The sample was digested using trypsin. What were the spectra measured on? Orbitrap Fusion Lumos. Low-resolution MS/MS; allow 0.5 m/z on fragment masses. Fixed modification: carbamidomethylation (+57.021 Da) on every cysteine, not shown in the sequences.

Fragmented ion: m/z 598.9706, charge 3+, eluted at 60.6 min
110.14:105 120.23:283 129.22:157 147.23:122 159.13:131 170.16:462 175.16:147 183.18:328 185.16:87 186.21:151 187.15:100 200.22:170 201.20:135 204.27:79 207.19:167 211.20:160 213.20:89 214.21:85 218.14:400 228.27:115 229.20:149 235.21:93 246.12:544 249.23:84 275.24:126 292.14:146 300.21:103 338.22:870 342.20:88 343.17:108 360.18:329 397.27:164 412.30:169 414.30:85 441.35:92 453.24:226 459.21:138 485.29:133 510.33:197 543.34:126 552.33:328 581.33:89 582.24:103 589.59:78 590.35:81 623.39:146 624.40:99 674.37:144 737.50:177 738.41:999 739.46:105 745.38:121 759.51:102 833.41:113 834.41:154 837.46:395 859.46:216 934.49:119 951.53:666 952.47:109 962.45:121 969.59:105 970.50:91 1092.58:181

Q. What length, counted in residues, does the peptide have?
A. The peptide has 17 residues.

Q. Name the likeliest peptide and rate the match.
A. {"LPLADINAQNAMMHAGK": "99%"}

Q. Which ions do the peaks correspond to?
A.
imm(H): 110.14
y1: 147.23
a2: 183.18
y2-H2O: 186.21
y2: 204.27
b2: 211.20
y3: 275.24
y4: 412.30
b5: 510.33
y5: 543.34
b11-H2O++: 552.33
b6: 623.39
y6: 674.37
b7: 737.50
y7: 745.38
y8: 859.46

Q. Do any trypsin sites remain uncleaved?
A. It has none.

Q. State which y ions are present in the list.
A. y1, y2, y3, y4, y5, y6, y7 and y8.

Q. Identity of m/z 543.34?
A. It is y5 at m/z 543.34: the last 5 residues (MHAGK), charge 1+.

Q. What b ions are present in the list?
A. b2, b5, b6 and b7.